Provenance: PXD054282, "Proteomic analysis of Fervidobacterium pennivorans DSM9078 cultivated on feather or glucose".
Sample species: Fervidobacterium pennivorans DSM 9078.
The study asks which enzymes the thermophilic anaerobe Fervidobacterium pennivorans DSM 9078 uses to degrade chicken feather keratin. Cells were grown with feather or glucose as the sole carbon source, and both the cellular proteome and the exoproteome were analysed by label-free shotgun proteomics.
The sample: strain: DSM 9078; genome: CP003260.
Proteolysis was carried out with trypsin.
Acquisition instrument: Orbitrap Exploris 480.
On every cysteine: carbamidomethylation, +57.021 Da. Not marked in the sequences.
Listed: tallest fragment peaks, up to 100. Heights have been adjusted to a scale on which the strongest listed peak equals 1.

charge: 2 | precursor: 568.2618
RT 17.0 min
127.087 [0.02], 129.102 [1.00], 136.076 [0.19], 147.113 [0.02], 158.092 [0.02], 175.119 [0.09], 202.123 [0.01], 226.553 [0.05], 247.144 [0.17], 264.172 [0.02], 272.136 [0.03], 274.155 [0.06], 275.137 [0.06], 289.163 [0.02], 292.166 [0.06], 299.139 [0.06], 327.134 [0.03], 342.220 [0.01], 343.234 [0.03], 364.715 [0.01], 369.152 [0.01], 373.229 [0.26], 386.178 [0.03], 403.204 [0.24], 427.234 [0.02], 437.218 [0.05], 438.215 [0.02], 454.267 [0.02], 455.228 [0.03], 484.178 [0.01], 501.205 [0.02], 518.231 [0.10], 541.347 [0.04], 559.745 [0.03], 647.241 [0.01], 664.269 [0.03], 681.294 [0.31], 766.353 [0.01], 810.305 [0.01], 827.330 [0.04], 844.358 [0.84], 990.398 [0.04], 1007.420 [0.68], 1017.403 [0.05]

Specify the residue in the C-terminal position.
It is arginine (R).

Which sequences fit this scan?
KYYYDNNR (0.99)

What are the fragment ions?
844.358 y6; 1007.420 y7; 681.294 y5; 403.204 y3; 136.076 imm. Y; 518.231 y4; 175.119 y1; 299.139 YY-CO internal; 292.166 b2; 275.137 b2-NH3; 274.155 b2-H2O; 437.218 b3-H2O; 827.330 y6-NH3; 990.398 y7-NH3; 386.178 y3-NH3; 327.134 YY internal; 559.745 prec-NH3++; 455.228 b3; 272.136 y2-NH3; 664.269 y5-NH3; 264.172 a2; 427.234 a3; 289.163 y2; 501.205 y4-NH3; 158.092 y1-NH3